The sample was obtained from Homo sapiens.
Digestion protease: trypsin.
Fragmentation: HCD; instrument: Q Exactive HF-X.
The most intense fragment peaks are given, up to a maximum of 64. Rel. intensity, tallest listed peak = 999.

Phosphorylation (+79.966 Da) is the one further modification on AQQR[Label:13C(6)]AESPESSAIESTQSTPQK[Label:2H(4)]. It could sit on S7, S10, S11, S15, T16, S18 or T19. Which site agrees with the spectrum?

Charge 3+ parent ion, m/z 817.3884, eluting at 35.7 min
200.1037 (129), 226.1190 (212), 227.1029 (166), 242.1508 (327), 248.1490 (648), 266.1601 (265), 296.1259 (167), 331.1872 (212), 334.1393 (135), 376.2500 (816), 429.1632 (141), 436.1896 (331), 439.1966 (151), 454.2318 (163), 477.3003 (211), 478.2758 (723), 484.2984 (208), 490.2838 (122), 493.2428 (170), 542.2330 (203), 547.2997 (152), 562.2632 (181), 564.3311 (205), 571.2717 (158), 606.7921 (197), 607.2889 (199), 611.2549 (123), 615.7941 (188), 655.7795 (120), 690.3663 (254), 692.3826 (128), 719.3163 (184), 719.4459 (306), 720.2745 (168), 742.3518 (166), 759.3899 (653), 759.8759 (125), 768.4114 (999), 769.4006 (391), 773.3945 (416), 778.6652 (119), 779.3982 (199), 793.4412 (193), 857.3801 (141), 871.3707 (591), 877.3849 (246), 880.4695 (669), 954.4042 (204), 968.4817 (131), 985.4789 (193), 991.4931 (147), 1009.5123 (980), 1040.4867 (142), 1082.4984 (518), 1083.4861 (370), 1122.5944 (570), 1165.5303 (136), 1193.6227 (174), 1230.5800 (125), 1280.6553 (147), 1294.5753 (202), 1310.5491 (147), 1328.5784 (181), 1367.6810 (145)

The observation of b9++ at 542.2330, b8 at 954.4042 and y13 at 1367.6810 is consistent with S7 and inconsistent with S10. Putting the modification on S7 matches b9++ at 542.2330, b8 at 954.4042 and y12 at 1280.6553; putting it on S11 does not. y8 at 880.4695, y9 at 1009.5123 and y10 at 1122.5944 will fit S7 but will not fit S15. So it is S7: AQQR[Label:13C(6)]AES[Phospho]PESSAIESTQSTPQK[Label:2H(4)].

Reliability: 99%
Peak assignments: 200.10 -> b2 | 226.12 -> internal PQ | 227.10 -> internal PE | 376.25 -> y3 | 477.30 -> y4 | 490.28 -> b4 | 493.24 -> b9-H3PO4++ | 542.23 -> b9++ | 547.30 -> y5-NH3 | 564.33 -> y5 | 615.79 -> b12-H3PO4++ | 655.78 -> b12-H2O++ | 690.37 -> b6 | 692.38 -> y6 | 759.39 -> b7-H3PO4 | 793.44 -> y7 | 871.37 -> b16-NH3++ | 880.47 -> y8 | 954.40 -> b8 | 985.48 -> b9-H3PO4 | 991.49 -> y9-H2O | 1009.51 -> y9 | 1122.59 -> y10 | 1193.62 -> y11 | 1230.58 -> b12-H3PO4 | 1280.66 -> y12 | 1310.55 -> b12-H2O | 1328.58 -> b12 | 1367.68 -> y13